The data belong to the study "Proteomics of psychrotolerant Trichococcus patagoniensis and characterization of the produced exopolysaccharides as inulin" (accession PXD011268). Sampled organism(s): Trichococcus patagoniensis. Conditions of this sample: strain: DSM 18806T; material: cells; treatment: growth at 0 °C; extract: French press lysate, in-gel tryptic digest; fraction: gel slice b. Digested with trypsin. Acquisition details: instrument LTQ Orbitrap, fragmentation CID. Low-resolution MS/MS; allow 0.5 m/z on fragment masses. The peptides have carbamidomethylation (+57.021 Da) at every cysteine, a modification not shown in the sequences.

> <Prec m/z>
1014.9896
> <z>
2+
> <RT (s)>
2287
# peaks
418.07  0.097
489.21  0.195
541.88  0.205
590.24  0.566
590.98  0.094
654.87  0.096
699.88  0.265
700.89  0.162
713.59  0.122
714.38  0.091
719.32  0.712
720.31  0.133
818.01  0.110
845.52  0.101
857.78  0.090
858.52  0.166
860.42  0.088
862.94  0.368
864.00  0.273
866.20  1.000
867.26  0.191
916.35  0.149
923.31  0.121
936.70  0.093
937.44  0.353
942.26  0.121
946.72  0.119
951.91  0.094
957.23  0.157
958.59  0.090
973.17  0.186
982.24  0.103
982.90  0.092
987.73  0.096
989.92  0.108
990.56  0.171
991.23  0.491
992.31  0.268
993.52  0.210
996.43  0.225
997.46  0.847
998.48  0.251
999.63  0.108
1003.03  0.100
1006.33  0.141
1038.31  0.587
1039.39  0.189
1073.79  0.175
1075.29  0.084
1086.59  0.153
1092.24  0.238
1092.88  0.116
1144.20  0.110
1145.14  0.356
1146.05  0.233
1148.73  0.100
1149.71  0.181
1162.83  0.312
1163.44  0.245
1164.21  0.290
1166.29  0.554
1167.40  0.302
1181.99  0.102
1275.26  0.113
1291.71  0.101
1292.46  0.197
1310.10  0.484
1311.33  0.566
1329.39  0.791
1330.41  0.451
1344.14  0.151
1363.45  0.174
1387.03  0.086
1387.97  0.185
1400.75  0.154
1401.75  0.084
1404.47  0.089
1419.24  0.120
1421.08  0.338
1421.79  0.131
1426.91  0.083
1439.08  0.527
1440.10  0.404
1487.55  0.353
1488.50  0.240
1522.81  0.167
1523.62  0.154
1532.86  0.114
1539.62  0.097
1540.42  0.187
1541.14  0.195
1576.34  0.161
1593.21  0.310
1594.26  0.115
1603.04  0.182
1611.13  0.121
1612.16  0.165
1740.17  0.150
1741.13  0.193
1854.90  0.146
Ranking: {"LAELDSAYQTAFETAENR": "99%"}
Molecular formula: C87H133N23O33 | Theoretical neutral mass: 2027.9436 Da | Intensity explained: 38% | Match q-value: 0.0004 | Measured neutral mass: 2027.965 Da | Stretches of unproven order: L1-E3, L4-D5, S6-A7, E16-R18
Peak annotations:
| m/z | ion |
|---|---|
| 418.07 | y3 |
| 489.21 | y4 |
| 590.24 | y5 |
| 719.32 | y6 |
| 720.31 | y6 M+1 |
| 858.52 | y15^2 |
| 866.20 | y7 |
| 867.26 | y7 M+1 |
| 937.44 | y8 |
| 991.23 | b9 |
| 992.31 | b9 M+1 |
| 1038.31 | y9 |
| 1039.39 | y9 M+1 |
| 1075.29 | b10-NH3 |
| 1092.24 | b10 |
| 1163.44 | b11 |
| 1166.29 | y10 |
| 1167.40 | y10 M+1 |
| 1292.46 | b12-H2O |
| 1329.39 | y11 |
| 1330.41 | y11 M+1 |
| 1487.55 | y13 |
| 1488.50 | y13 M+1 |
| 1540.42 | b14 |